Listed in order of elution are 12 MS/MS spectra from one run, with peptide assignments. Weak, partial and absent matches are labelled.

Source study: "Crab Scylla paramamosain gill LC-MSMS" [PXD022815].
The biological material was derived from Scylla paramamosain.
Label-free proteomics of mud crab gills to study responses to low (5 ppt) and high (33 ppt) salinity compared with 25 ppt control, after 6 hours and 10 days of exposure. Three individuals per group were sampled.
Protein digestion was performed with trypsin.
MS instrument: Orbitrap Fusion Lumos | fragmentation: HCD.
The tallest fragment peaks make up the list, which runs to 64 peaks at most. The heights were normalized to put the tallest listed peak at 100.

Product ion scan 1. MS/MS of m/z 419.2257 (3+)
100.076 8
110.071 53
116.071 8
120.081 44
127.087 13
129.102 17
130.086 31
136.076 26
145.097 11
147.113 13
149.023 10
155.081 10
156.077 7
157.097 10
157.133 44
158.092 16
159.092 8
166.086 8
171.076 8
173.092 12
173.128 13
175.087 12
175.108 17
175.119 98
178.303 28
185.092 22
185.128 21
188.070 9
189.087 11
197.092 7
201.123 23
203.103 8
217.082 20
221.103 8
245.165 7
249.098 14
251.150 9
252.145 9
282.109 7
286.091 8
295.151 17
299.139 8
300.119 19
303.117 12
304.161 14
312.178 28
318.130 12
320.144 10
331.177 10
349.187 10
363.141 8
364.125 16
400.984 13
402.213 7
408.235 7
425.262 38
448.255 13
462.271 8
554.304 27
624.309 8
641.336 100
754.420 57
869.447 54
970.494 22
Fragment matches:
  641.336 y5
  175.119 y1
  754.420 y6
  869.447 y7
  110.071 H immonium
  157.133 a2
  425.262 y3
  312.178 y2
  554.304 y4
  201.123 internal LS
  185.092 internal TT-H2O
  970.494 y8
  185.128 b2
  217.082 internal TD
  300.119 internal TTD-H2O
  295.151 y2-NH3
  175.108 internal TT-CO
  158.092 y1-NH3
  173.128 internal LS-CO
  173.092 internal AT
  318.130 internal TTD
  145.097 internal AT-CO
  189.087 internal TD-CO
  155.081 internal AT-H2O
  251.150 internal LH
  203.103 internal TT
  624.309 y5-NH3
  408.235 y3-NH3
Likeliest peptide: LATTDLSELHR - very strong
Theoretical neutral mass: 1254.6568 Da | Intensity explained: 63% | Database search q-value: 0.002 | Order taken from the database: L1-A2

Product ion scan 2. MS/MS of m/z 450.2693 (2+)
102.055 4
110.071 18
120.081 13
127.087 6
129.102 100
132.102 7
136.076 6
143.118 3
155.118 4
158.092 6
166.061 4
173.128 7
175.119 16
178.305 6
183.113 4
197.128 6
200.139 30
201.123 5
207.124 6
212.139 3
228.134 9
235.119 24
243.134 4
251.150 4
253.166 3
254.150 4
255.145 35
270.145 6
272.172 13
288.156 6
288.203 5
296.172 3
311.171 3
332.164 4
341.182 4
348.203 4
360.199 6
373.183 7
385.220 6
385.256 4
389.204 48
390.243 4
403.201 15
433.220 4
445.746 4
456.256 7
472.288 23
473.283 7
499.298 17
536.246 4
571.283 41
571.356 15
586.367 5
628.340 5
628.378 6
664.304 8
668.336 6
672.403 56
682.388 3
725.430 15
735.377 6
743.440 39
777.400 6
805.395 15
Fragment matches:
  672.403 y6
  255.145 y2-NH3
  200.139 a2
  472.288 y4
  175.119 y1
  272.172 y2
  228.134 b2
  158.092 y1-NH3
  288.156 internal SIS
  270.145 internal SIS-H2O
  385.256 y3
Likeliest peptide: NISISLPR - moderate

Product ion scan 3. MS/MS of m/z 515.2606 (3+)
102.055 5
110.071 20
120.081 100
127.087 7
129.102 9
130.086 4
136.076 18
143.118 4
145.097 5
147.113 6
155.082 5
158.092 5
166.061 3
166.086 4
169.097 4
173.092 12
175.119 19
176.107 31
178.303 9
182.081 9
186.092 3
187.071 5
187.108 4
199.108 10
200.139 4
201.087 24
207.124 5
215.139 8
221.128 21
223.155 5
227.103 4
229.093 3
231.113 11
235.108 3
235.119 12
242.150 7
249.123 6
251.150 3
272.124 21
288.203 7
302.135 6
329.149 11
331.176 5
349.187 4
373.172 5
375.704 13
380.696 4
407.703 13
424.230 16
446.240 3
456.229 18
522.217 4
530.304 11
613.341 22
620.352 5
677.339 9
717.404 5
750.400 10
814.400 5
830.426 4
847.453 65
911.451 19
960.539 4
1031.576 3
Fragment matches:
  120.081 F immonium
  847.453 y8-CH4SO
  613.341 y6-CH4SO
  221.128 a2
  272.124 internal AEA
  110.071 H immonium
  911.451 y8
  175.119 y1
  456.229 y8²⁺
  424.230 y8-CH4SO²⁺
  407.703 y7²⁺
  375.704 y7-CH4SO²⁺
  231.113 b2-H2O
  530.304 y5
  750.400 y7-CH4SO
  677.339 y6
  302.135 internal TAE
  249.123 b2
  373.172 internal TAEA
  102.055 E immonium
  158.092 y1-NH3
  814.400 y7
  960.539 y9-CH4SO
  1031.576 y10-CH4SO
Likeliest peptide: FTAEALPHM(+15.99)ANLGR - strong
Theoretical neutral mass: 1542.7613 Da | Intensity explained: 60% | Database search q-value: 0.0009 | Order taken from the database: F1-T2, A3-L6, A10-G13

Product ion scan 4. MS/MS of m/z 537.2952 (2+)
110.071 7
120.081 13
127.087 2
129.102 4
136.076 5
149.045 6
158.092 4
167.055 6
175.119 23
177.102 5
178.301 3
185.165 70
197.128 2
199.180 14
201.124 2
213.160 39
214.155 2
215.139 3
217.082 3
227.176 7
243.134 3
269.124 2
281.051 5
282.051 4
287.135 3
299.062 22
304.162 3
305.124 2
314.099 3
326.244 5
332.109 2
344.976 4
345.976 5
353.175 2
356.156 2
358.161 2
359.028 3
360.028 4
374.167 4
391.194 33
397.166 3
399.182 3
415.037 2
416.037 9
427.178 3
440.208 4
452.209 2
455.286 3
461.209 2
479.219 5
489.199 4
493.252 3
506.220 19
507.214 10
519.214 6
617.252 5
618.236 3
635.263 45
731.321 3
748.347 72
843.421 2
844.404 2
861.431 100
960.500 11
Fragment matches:
  861.431 y7
  748.347 y6
  185.165 a2
  635.263 y5
  213.160 b2
  391.194 y3
  175.119 y1
  506.220 y4
  199.180 internal IL-CO
  960.500 y8
  227.176 internal IL
  326.244 b3
  617.252 y5-H2O
  158.092 y1-NH3
  489.199 y4-NH3
  374.167 y3-NH3
  243.134 internal LE
  618.236 y5-NH3
  455.286 internal VILE
  215.139 internal LE-CO
  287.135 y2-NH3
  314.099 internal EDS-H2O
  731.321 y6-NH3
  217.082 internal SE
  304.162 y2
  843.421 y7-H2O
  844.404 y7-NH3
  358.161 internal LED
  332.109 internal EDS
Likeliest peptide: LVILEDSER - very strong
Theoretical neutral mass: 1072.5764 Da | Intensity explained: 75% | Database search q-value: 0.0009 | From protein: Glucosamine-6-phosphate isomerase (O3P69_013389, A0AAW0TZY7) | Protein's organism: Scylla paramamosain | Order taken from the database: none

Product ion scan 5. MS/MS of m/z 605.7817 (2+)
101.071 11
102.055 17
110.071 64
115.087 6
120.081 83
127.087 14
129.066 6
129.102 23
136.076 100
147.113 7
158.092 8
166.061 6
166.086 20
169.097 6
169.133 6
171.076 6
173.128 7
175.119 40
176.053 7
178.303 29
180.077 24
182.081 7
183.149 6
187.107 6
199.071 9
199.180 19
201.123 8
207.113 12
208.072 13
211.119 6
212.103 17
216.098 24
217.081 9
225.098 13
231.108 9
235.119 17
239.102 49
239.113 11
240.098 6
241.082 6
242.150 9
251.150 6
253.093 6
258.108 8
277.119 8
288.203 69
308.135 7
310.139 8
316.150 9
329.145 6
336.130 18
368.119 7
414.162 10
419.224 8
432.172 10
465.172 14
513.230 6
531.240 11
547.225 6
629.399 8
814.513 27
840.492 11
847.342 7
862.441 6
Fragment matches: none
Likeliest peptide: no reliable match

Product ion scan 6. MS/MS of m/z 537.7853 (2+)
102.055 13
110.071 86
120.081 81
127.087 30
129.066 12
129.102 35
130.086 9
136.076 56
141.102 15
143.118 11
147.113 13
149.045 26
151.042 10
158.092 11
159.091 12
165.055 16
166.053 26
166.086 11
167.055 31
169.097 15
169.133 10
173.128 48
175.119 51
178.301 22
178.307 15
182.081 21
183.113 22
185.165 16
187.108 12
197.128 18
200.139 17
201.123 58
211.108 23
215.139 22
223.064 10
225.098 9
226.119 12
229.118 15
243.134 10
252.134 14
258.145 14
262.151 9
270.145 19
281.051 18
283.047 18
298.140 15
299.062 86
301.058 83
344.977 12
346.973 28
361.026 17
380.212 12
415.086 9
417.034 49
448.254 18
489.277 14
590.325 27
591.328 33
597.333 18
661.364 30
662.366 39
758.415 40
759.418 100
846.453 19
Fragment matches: none
Likeliest peptide: no confident match

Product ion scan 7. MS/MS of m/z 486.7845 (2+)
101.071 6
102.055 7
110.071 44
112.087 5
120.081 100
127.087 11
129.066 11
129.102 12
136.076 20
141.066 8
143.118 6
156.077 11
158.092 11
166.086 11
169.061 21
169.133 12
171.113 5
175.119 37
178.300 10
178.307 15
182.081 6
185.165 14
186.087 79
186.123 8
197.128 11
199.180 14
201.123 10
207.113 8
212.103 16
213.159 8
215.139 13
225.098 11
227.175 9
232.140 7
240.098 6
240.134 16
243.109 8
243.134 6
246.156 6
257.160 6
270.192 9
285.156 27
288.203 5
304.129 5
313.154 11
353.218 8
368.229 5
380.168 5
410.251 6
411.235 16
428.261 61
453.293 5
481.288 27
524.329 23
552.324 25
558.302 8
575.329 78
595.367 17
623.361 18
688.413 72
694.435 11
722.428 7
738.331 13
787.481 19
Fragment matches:
  120.081 F immonium
  186.087 b2
  575.329 y5
  688.413 y6
  428.261 y4
  175.119 y1
  285.156 b3
  169.061 b2-NH3
  787.481 y7
  411.235 y4-NH3
  185.165 internal VL-CO
  169.133 internal PV-CO
  158.092 a2
  197.128 internal PV
  558.302 y5-NH3
  213.159 internal VL
  232.140 y2
  410.251 y4-H2O
  257.160 a3
  112.087 R-NH3 immonium
Likeliest peptide: ANVLFPVGR - very strong
Theoretical neutral mass: 971.5553 Da | Intensity explained: 54% | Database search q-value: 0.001 | From protein: Macro domain-containing protein (O3P69_014386, A0AAW0TE80) | Protein's organism: Scylla paramamosain | Order taken from the database: A1-N2, P6-V7

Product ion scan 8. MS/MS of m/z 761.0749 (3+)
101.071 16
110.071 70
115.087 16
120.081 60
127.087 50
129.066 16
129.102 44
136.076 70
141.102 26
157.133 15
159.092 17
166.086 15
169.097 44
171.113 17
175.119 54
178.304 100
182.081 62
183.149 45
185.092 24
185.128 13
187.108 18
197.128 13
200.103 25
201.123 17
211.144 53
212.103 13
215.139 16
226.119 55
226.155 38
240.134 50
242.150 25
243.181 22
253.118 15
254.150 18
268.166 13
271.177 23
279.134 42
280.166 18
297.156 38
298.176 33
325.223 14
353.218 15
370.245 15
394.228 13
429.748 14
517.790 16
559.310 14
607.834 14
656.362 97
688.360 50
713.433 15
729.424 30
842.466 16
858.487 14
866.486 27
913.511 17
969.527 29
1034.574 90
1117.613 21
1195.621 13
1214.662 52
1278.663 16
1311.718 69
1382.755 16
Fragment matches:
  656.362 y12-CH4SO²⁺
  1034.574 y9
  110.071 H immonium
  1311.718 y12-CH4SO
  175.119 y1
  1214.662 y11-CH4SO
  688.360 y12²⁺
  297.156 internal PQA
  298.176 internal SPL
  729.424 y6
  866.486 y7
  200.103 b2
  271.177 y2-NH3
  1117.613 y10-CH4SO
  280.166 internal SPL-H2O
  101.071 Q immonium
  1278.663 y11
  1382.755 y13-CH4SO
  517.790 y9²⁺
Likeliest peptide: AQSPLLPQAPPM(+15.99)PAHALEQIR - strong
Theoretical neutral mass: 2280.2049 Da | Intensity explained: 38% | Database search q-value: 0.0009 | From protein: Uncharacterized protein (O3P69_013936, A0AAW0SSE8) | Protein's organism: Scylla paramamosain | Order taken from the database: A1-Q2, S3-A9, P11-M12, P13-A14, A16-I20

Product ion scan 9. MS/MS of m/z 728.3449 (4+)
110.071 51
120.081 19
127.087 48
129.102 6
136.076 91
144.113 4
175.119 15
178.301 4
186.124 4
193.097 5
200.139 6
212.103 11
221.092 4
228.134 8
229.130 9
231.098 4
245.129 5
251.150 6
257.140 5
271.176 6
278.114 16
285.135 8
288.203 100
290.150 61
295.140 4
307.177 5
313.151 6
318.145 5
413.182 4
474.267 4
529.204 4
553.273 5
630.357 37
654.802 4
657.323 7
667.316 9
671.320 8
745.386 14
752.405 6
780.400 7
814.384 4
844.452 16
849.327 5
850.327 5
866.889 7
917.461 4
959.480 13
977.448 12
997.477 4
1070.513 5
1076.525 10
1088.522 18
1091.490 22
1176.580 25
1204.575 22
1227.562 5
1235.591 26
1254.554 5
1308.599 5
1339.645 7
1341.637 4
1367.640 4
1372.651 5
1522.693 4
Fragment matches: none
Likeliest peptide: unassigned

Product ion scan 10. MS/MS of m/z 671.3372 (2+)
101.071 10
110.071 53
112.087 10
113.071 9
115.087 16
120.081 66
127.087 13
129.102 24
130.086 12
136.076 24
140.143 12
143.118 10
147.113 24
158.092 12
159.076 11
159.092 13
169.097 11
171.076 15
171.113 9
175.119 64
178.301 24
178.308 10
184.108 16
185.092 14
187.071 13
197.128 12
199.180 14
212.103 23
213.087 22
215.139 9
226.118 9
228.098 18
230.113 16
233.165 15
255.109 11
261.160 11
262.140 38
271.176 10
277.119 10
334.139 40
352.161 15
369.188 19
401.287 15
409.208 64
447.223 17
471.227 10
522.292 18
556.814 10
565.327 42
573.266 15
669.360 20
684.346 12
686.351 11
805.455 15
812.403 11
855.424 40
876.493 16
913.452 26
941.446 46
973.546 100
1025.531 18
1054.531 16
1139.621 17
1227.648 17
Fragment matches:
  120.081 F immonium
  409.208 y3
  334.139 internal GEF
  855.424 y7
  262.140 y2
  129.102 y1-H2O
  147.113 y1
  212.103 b3-H2O
  669.360 y5
  1025.531 y9
  522.292 y4
  447.223 internal LGEF
  230.113 b3
  130.086 y1-NH3
  101.071 a2
Likeliest peptide: AGTSGLGEFIFDK - very strong
Theoretical neutral mass: 1340.6612 Da | Intensity explained: 32% | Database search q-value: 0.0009 | Order taken from the database: A1-T3, G5-L6, G7-E8

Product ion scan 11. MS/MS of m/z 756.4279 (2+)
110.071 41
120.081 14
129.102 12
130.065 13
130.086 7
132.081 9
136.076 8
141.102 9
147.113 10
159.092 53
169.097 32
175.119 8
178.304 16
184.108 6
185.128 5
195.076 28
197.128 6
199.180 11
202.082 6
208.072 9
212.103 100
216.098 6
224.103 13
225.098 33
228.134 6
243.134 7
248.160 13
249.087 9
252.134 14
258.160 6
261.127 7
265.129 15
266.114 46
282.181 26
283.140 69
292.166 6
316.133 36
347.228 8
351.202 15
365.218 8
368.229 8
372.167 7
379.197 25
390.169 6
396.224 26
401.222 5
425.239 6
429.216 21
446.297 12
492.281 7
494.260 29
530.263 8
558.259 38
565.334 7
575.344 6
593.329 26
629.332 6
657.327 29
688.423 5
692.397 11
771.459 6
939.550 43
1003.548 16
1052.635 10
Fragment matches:
  212.103 b2
  283.140 b3
  266.114 b3-NH3
  939.550 y9-CH4SO
  558.259 internal PAM(+15.99)LE
  316.133 internal PAM(+15.99)
  657.327 internal PAM(+15.99)LEV
  195.076 b2-NH3
  282.181 internal PAL
  396.224 b4
  379.197 b4-NH3
  429.216 internal LPAM(+15.99)
  1003.548 y9
  265.129 b3-H2O
  248.160 y2
  129.102 y1-H2O
  446.297 y4
  1052.635 y10-CH4SO
  147.113 y1
  368.229 a4
  347.228 y3
  492.281 b5-NH3
  130.086 y1-NH3
  390.169 internal M(+15.99)LE
  184.108 a2
  575.344 y5
  771.459 y7-CH4SO
  688.423 y6
Likeliest peptide: NPALLPAM(+15.99)LEVVTK - very strong
Theoretical neutral mass: 1510.8429 Da | Intensity explained: 57% | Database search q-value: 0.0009 | Order taken from the database: N1-P2, P6-M8

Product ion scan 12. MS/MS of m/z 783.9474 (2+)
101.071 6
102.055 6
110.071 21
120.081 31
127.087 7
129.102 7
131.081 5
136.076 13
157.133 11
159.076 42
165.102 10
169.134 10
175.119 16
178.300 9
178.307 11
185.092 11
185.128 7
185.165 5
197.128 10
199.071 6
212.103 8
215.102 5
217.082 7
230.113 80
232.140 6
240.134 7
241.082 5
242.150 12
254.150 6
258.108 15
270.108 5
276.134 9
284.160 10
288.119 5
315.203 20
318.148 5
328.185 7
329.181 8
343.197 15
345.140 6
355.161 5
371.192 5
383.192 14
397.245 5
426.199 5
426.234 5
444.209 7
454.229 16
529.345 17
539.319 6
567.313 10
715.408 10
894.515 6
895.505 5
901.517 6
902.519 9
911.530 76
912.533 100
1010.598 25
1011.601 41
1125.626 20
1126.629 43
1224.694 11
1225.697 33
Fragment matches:
  230.113 b3
  911.530 y9
  159.076 b2
  1010.598 y10
  1125.626 y11
  315.203 a4
  529.345 y5
  454.229 internal PVGEA
  175.119 y1
  343.197 b4
  258.108 internal GEA
  383.192 internal PVGE
  242.150 internal GAI
  1224.694 y12
  715.408 y7
  567.313 internal PVGEAI
  212.103 b3-H2O
  328.185 internal IVD
  102.055 E immonium
  232.140 y2
  254.150 internal PVG
  131.081 a2
  371.192 internal GEAI
Likeliest peptide: TGAIVDVPVGEAILGR - very strong
Theoretical neutral mass: 1565.8777 Da | Intensity explained: 46% | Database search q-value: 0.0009 | From protein: ATP synthase subunit alpha (O3P69_017724, A0AAW0SJ94) | Protein's organism: Scylla paramamosain | Order taken from the database: T1-G2, P8-V9, G10-E11, A12-L14